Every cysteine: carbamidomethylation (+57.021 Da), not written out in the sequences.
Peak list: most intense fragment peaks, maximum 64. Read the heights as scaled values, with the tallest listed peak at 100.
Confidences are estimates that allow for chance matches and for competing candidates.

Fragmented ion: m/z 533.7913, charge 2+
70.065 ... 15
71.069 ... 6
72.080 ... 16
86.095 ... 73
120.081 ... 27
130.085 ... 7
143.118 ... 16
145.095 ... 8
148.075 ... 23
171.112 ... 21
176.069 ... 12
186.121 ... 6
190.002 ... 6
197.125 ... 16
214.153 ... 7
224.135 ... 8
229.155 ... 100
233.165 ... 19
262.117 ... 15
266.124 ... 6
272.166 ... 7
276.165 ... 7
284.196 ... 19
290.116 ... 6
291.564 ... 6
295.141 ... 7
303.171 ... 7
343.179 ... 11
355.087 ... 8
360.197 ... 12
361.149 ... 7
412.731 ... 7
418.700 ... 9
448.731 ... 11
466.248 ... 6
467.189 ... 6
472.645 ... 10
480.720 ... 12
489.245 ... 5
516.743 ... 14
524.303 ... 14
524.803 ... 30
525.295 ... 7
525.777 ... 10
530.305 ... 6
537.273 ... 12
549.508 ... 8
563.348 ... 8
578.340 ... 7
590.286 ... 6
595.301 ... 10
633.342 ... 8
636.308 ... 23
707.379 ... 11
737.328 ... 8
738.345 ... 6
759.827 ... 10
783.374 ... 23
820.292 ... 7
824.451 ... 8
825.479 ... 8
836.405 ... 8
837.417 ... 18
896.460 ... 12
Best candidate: GILFFEGQR
Estimated confidence: 0.99
Other contenders: none in contention
Chemical formula: C50H75N13O13; Bonds covered: 5 of 8; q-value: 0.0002; Observed mass: 1065.568 Da; Order taken from the database: G1-I2, G7-R9
Peak assignments: immonium L/I (86.095); immonium F (120.081); y5 (636.308); y6 (783.374); b2 (171.112); b3 (284.196); a2 (143.118); internal-LFFE (537.273); y7 (896.460); y3 (360.197); y7^2+ (448.731); b6 (707.379); b5 (578.340); y4 (489.245)

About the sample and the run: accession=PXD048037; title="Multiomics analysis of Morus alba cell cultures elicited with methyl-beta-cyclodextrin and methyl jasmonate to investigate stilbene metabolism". The sample was obtained from Morus alba. The peptides result from digestion with trypsin. How were the spectra acquired? On 6550 iFunnel Q-TOF LC/MS, using CID.